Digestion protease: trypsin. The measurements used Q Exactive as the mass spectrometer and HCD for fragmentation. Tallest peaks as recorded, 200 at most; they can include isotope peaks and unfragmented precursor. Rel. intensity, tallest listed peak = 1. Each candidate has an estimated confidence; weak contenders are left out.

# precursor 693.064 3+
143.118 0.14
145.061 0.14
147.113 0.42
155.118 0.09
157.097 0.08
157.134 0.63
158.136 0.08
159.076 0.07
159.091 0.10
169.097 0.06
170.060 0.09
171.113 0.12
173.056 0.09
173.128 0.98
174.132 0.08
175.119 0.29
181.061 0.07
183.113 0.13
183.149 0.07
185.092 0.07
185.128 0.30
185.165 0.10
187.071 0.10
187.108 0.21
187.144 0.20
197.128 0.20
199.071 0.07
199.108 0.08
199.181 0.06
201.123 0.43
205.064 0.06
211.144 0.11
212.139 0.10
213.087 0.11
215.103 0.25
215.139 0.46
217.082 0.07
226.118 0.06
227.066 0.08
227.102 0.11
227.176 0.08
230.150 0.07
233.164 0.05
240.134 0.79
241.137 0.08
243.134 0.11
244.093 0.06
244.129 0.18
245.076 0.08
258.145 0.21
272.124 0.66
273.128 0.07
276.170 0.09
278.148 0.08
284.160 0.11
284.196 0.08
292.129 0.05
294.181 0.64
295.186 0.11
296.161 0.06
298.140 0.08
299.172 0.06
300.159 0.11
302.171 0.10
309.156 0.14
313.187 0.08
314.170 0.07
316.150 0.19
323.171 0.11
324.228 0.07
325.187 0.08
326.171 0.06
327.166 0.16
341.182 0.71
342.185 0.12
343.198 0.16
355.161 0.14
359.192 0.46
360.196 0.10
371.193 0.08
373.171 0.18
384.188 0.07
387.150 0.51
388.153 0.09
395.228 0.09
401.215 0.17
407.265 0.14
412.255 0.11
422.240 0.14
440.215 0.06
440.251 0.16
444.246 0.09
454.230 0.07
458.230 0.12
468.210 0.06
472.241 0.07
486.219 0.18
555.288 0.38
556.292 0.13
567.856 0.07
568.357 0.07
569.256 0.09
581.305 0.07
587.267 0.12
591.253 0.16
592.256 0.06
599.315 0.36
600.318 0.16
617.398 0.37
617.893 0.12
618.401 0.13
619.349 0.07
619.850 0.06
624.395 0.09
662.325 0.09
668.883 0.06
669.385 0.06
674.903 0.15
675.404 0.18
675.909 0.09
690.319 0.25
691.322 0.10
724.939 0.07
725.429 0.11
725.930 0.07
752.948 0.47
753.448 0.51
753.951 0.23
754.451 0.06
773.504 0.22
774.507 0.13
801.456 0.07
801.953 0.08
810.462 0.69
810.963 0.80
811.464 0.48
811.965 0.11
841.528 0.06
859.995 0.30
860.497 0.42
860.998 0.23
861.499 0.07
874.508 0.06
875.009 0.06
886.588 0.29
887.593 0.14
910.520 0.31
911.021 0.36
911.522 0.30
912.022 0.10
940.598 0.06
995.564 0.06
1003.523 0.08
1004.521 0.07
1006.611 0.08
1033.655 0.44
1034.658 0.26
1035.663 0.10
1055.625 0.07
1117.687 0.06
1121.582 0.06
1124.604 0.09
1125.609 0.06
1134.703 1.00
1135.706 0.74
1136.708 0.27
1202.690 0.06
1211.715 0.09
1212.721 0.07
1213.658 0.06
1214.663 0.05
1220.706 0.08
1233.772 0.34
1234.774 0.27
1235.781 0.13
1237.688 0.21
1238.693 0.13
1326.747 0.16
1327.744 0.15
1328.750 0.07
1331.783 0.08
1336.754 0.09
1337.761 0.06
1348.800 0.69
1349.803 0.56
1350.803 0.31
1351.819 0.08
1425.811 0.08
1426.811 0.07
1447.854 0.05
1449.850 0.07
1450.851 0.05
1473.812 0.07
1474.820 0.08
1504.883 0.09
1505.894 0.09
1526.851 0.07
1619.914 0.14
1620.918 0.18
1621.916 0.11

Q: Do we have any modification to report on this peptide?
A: None.

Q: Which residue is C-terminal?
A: The residue is lysine (K).

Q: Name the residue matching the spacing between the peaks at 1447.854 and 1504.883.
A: Here the gap is 57.029, a match for glycine (G) with its residue mass of 57.021.

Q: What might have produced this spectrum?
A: GSITVDGVDVTFLRPLLFK
Match probability: 99%
Other candidates: n/a

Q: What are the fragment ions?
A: 145.061 -> b2; 147.113 -> y1; 157.097 -> internal GV; 173.056 -> internal DG; 173.128 -> internal SI-CO; 174.132 -> internal SI-CO isotope; 183.113 -> internal SI-H2O; 183.149 -> internal PL-CO; 187.108 -> internal VD-CO; 187.144 -> internal IT-CO; 197.128 -> internal IT-H2O; 199.181 -> internal LL-CO; 201.123 -> internal SI; 211.144 -> internal PL; 215.103 -> internal VD; 215.139 -> internal IT; 227.176 -> internal LL; 230.150 -> a3; 240.134 -> b3-H2O; 241.137 -> b3-H2O isotope; 258.145 -> b3; 272.124 -> internal VDG; 273.128 -> internal VDG isotope; 276.170 -> y2-H2O; 284.160 -> internal SIT-H2O; 294.181 -> y2; 295.186 -> y2 isotope; 298.140 -> internal TVD-H2O; 302.171 -> internal SIT; 314.170 -> internal VDV; 316.150 -> internal TVD; 324.228 -> internal PLL; 341.182 -> b4-H2O; 342.185 -> b4-H2O isotope; 359.192 -> b4; 360.196 -> b4 isotope; 371.193 -> internal VDGV; 373.171 -> internal TVDG; 387.150 -> internal DGVD; 388.153 -> internal DGVD isotope; 407.265 -> y3; 440.251 -> b5-H2O; 567.856 -> y9^2+; 568.357 -> y9^2+ isotope; 617.398 -> y5; 618.401 -> y5 isotope; 674.903 -> y11^2+; 675.404 -> y11^2+ isotope; 675.909 -> y11^2+ 2nd isotope; 752.948 -> y13^2+; 753.448 -> y13^2+ isotope; 753.951 -> y13^2+ 2nd isotope; 754.451 -> y13^2+ 3rd isotope; 773.504 -> y6; 774.507 -> y6 isotope; 801.456 -> y14-H2O^2+; 801.953 -> y14-NH3^2+; 810.462 -> y14^2+; 810.963 -> y14^2+ isotope; 811.464 -> y14^2+ 2nd isotope; 811.965 -> y14^2+ 3rd isotope; 859.995 -> y15^2+; 860.497 -> y15^2+ isotope; 860.998 -> y15^2+ 2nd isotope; 861.499 -> y15^2+ 3rd isotope; 886.588 -> y7; 887.593 -> y7 isotope; 910.520 -> y16^2+; 911.021 -> y16^2+ isotope; 911.522 -> y16^2+ 2nd isotope; 912.022 -> y16^2+ 3rd isotope; 1033.655 -> y8; 1034.658 -> y8 isotope; 1035.663 -> y8 2nd isotope; 1117.687 -> y9-NH3; 1134.703 -> y9; 1135.706 -> y9 isotope; 1136.708 -> y9 2nd isotope; 1233.772 -> y10; 1234.774 -> y10 isotope; 1235.781 -> y10 2nd isotope; 1331.783 -> y11-NH3; 1348.800 -> y11; 1349.803 -> y11 isotope; 1350.803 -> y11 2nd isotope; 1447.854 -> y12; 1504.883 -> y13; 1505.894 -> y13 isotope; 1619.914 -> y14; 1620.918 -> y14 isotope; 1621.916 -> y14 2nd isotope